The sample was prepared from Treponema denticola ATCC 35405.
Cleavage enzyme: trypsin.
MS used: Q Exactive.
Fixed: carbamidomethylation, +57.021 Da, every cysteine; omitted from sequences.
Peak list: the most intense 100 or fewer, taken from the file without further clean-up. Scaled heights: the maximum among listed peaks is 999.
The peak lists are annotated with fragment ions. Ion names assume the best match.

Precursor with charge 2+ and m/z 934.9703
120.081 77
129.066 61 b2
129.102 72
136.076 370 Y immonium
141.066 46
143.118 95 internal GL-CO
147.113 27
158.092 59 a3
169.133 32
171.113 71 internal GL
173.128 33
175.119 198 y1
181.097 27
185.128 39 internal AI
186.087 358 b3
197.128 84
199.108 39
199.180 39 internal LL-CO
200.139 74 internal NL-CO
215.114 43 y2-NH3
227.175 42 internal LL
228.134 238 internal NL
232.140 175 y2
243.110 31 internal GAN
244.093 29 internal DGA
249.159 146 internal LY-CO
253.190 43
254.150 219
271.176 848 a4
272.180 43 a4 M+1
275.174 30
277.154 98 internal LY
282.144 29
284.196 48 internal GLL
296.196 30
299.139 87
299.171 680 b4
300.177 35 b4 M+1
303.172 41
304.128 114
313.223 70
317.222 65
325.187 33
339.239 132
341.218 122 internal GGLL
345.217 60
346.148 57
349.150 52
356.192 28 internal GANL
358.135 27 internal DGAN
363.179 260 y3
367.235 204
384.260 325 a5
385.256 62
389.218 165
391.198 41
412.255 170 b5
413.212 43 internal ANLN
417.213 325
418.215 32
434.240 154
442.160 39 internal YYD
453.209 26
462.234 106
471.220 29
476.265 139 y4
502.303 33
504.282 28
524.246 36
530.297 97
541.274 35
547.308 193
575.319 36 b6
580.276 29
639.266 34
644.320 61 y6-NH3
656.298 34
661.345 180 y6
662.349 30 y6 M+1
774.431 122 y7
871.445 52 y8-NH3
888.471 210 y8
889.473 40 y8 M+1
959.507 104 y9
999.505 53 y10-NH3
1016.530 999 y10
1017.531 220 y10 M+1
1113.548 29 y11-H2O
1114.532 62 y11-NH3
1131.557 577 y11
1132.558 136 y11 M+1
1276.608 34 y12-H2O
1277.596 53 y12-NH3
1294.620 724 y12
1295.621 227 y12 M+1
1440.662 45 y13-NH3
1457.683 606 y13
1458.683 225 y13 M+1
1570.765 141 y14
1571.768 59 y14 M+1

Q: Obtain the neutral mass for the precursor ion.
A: The expression (m/z − 1.00728) × 2 evaluates to 1867.926 Da.

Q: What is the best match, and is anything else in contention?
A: AGGLLYYDGANLNAIMGR
Conf.: firm, 99%
Not ruled out: -

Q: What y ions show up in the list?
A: y1, y2, y3, y4, y6, y7, y8, y9, y10, y11, y12, y13 and y14.